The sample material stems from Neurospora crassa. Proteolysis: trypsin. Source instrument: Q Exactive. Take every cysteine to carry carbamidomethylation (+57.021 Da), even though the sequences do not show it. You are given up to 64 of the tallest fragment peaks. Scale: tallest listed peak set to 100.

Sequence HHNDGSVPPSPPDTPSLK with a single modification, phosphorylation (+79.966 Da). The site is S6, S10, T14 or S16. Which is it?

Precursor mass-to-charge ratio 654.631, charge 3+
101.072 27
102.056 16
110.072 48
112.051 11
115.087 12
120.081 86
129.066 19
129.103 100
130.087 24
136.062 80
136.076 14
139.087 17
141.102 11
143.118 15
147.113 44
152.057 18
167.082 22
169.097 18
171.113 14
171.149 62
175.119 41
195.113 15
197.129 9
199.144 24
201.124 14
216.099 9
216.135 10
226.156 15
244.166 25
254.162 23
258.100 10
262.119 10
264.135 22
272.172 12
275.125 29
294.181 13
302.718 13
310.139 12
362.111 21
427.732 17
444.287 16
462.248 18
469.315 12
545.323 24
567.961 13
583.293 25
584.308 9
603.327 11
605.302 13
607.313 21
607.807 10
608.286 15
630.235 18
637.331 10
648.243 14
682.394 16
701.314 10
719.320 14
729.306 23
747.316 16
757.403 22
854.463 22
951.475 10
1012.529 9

S10, not S6, is consistent with y11^2+ at 608.286, b6 at 648.243 and b7 at 747.316. Modification at S10 explains y5 at 545.323, y7 at 757.403 and y8 at 854.463; modification at T14 does not. y5 at 545.323, y7 at 757.403 and y8 at 854.463 will fit S10 but will not fit S16. It sits on S10: HHNDGSVPPS[Phospho]PPDTPSLK.

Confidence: 0.99
Annotation:
147.113	y1 +K
444.287	y4 +PSL
545.323	y5 +T
757.403	y7 +PD
854.463	y8 +P
427.732	y8^2+
608.286	y11^2+ +PPS[Phospho]
275.125	b2 +HH
648.243	b6
747.316	b7 +V
129.103	y1-H2O
130.087	y1-NH3
462.248	y9-H3PO4^2+
630.235	b6-H2O
729.306	b7-H2O
719.320	a7
294.181	VPP internal
310.139	PPD internal
362.111	PPS[Phospho] internal
110.072	immonium H